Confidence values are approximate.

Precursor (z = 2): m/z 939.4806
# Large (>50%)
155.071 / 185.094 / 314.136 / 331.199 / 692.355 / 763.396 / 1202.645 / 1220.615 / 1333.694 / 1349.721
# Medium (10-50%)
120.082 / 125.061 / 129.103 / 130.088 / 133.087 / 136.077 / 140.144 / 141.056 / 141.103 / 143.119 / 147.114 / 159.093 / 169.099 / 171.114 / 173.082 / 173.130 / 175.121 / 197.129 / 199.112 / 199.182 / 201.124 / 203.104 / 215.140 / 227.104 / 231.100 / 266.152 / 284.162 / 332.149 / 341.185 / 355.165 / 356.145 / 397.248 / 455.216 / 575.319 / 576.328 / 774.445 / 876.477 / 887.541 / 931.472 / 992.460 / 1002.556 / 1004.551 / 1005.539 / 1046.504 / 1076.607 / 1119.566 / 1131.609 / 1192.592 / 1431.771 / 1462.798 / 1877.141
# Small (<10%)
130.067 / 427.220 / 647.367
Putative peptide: AVTSWLTDQIAPAYWR, 99%
Molecular formula: C88H128N22O24; Backbone bonds with an ion: 9 of 15; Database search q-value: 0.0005; From protein: Zinc finger FYVE domain-containing protein 1 (ZFYVE1, Q9HBF4); Residues: 581-596; Organism: Homo sapiens; Neutral mass: 1876.947 Da; Order taken from the database: A1-V2, T3-W5, P12-W15
Ion assignments:
- 692.355: y5
- 1220.615: y10
- 1333.694: y11
- 763.396: y6
- 159.093: W immonium
- 175.121: y1
- 1119.566: y9
- 1004.551: y8
- 136.077: Y immonium
- 171.114: b2
- 876.477: y7
- 143.119: a2
- 341.185: b4-H2O

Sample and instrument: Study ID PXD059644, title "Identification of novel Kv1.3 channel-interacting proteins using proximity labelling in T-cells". Sample species: Homo sapiens. Sample conditions: strain: Jurkat clone E6-1; material: cells; medium: RPMI-1640 with 10% FBS. Digestion was done with trypsin. Acquisition instrument: Q Exactive. Fragment m/z values are singly charged equivalents where a charge could be assigned, and as recorded otherwise.